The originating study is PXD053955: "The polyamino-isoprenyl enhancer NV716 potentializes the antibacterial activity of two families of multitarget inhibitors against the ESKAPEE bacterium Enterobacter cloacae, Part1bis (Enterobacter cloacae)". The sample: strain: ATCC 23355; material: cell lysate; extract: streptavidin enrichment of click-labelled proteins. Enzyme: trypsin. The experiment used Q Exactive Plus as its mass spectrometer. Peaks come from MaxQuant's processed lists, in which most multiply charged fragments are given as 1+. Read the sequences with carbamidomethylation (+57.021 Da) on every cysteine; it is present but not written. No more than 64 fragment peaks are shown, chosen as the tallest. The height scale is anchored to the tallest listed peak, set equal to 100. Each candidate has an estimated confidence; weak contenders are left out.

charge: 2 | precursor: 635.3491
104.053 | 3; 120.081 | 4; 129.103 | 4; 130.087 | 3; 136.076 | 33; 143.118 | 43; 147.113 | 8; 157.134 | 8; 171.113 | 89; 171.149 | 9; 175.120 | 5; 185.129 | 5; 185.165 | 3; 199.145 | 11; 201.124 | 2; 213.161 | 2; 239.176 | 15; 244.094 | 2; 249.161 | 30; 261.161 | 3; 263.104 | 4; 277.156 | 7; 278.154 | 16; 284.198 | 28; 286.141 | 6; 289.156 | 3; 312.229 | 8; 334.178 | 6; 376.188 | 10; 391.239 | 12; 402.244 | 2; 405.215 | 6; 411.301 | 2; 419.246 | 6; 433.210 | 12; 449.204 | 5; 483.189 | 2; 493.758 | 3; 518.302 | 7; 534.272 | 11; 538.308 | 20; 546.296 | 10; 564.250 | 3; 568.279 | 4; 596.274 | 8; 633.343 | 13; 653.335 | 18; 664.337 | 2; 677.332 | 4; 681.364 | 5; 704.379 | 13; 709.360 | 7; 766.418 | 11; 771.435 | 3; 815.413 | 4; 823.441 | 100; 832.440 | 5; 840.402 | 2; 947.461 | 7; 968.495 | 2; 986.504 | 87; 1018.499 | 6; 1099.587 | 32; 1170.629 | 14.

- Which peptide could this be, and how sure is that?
  VALYGIDFLMK (0.99)

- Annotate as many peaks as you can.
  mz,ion
823.441,y(7)
171.113,b(2)
986.504,y(8)
143.118,a(2)
136.076,Y immonium
1099.587,y(9)
249.161,internal LY-CO
284.198,b(3)
538.308,y(4)
653.335,y(5)
278.154,y(2)
1170.629,y(10)
391.239,y(3)
433.210,internal GIDF
766.418,y(6)
376.188,internal IDF
147.113,y(1)
157.134,internal AL-CO
277.156,internal LY
405.215,internal ALYG
286.141,internal GID
334.178,internal LYG
449.204,internal YGID
185.129,internal AL
120.081,F immonium
129.103,y(1)-H2O
263.104,internal DF
493.758,y(8) 2+
261.161,internal FL
104.053,M immonium
130.087,y(1)-NH3
968.495,y(8)-H2O